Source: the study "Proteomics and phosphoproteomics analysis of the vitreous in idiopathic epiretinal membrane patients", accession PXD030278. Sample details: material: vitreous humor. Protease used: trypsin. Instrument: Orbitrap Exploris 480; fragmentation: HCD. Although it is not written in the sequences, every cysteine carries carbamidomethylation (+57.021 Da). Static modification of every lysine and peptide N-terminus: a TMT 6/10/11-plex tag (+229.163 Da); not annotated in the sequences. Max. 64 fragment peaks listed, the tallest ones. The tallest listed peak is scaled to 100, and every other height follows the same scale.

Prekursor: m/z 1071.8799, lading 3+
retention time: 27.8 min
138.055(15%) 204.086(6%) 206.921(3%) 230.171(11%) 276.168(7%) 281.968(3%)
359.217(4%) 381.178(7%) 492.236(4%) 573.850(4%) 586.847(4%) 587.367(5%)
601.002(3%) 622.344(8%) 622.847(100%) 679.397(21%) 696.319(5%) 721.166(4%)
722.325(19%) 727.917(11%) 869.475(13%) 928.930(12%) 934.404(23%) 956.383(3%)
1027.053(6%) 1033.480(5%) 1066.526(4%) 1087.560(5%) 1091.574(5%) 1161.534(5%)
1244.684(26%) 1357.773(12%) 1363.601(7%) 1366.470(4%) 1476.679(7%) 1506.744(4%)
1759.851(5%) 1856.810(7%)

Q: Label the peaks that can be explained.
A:
  276.17 y2 +TR
  492.24 y4 +SE
  722.33 y6 +TE
  934.40 y8 +PD
  1033.48 y9 +V
  1161.53 y10 +Q
  1363.60 y12 +SD
  1476.68 y13 +L
  928.93 y17^2+
  359.22 b1 +E
  1244.68 b7
  622.85 b7^2+
  1357.77 b8 +I
  679.40 b8^2+
  727.92 b9^2+ +P
  869.48 b12^2+ +PAD
  1027.05 b15^2+ +LSD
  381.18 internal-PPAD
  230.17 cleaved tag

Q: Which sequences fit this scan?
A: {"EGVQKEDIPPADLSDQVPDTESETR": 0.99}

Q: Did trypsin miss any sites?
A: 1, on the C-terminal side of K5.